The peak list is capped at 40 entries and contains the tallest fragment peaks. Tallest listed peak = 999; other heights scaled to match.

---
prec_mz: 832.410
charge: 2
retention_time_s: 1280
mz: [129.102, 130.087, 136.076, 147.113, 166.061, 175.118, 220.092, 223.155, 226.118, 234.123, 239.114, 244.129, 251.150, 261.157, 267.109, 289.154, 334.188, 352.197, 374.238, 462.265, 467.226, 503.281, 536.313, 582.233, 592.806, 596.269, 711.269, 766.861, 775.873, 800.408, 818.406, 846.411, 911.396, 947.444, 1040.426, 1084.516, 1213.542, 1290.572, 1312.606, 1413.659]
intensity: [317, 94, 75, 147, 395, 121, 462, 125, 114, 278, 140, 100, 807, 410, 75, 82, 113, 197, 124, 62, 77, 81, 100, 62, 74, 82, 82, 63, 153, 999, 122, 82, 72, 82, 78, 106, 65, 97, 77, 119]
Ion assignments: 147.11 is y1 +K | 261.16 is y2 +N | 374.24 is y3 +L | 503.28 is y4 +E | 818.41 is y6 +WE | 947.44 is y7 +E | 1084.52 is y8 +H | 1213.54 is y9 +E | 1312.61 is y10 +V | 1413.66 is y11 +T | 775.87 is y12²⁺ +H | 251.15 is b2 +IH | 352.20 is b3 +T | 846.41 is b7 | 1290.57 is b10 +WEE | 129.10 is y1-H2O | 130.09 is y1-NH3 | 244.13 is y2-NH3 | 766.86 is y12-H2O²⁺ | 334.19 is b3-H2O | 223.16 is a2 | 239.11 is internal HT | 267.11 is internal EH | 467.23 is internal HTVE | 582.23 is internal EHEW
Proposed sequence: IHTVEHEWEELNK
Certainty: near certain, 99%
Calculated monoisotopic mass: 1662.8002 Da
Explained intensity: 56%
Bonds covered: 11 of 12
Neutral mass: 1662.805 Da
Residues the ladder does not order: W8-E9

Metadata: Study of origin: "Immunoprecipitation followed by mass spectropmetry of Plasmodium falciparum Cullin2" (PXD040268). The sample derives from Plasmodium falciparum 3D7. Sample conditions: material: asexual blood-stage parasites (saponin-isolated); genotype: PfCullin-2-cDDHA knock-in (HA-tagged); treatment: bait PfCullin-2-HA; extract: anti-HA immunoprecipitate. Proteins were subjected to digestion with trypsin. Fragment spectra were generated by HCD and measured on Q Exactive HF.